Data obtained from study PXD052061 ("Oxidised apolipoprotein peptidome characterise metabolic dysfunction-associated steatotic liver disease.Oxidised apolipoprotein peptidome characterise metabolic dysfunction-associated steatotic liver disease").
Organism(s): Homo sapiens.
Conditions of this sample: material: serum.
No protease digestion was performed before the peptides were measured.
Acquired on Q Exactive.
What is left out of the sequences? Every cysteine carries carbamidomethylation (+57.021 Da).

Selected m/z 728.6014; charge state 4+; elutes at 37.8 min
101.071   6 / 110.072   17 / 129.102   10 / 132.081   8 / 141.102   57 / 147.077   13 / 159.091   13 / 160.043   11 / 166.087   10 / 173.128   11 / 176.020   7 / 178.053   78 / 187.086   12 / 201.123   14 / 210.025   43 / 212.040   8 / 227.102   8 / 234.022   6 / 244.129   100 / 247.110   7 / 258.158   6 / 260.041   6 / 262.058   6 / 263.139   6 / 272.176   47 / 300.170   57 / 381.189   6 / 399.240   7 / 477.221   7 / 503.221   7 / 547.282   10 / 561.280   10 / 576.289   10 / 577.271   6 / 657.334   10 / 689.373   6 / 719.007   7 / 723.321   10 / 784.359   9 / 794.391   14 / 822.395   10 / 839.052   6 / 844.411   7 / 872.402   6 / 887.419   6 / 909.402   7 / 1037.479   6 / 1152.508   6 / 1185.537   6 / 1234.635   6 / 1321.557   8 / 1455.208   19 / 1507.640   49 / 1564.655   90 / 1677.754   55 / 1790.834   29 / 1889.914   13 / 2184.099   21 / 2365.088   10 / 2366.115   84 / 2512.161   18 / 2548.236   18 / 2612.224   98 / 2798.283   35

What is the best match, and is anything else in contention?
LWVM(ox)PNHQVLLGPEEDQDHIYHPQ
Assignment confidence: 98%

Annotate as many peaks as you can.
y(2) (244.129), y(22) (2612.224), y(13) (1564.655), y(20) (2366.115), b(2) (300.170), y(14) (1677.754), y(12) (1507.640), a(2) (272.176), y(23) (2798.283), y(15) (1790.834), y(22)-CH4SO (2548.236), H immonium (110.072), y(6) (794.391), y(1) (147.077), W immonium (159.091), y(16) (1889.914), b(9)^2+ (561.280), y(5) (657.334), int. PNHQV (576.289), y(2)-NH3 (227.102), int. VM(ox) (247.110), b(21)^3+ (844.411), y(12)^3+ (503.221), b(3) (399.240), int. PNHQ (477.221), y(18)^3+ (719.007), y(3) (381.189), Q immonium (101.071), b(10) (1234.635), int. PNHQVL (689.373), y(15)-NH3^2+ (887.419), y(9) (1152.508), y(8) (1037.479)

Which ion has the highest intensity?
m/z 244.129, ion y(2), the last 2 residues (PQ), charge 1+.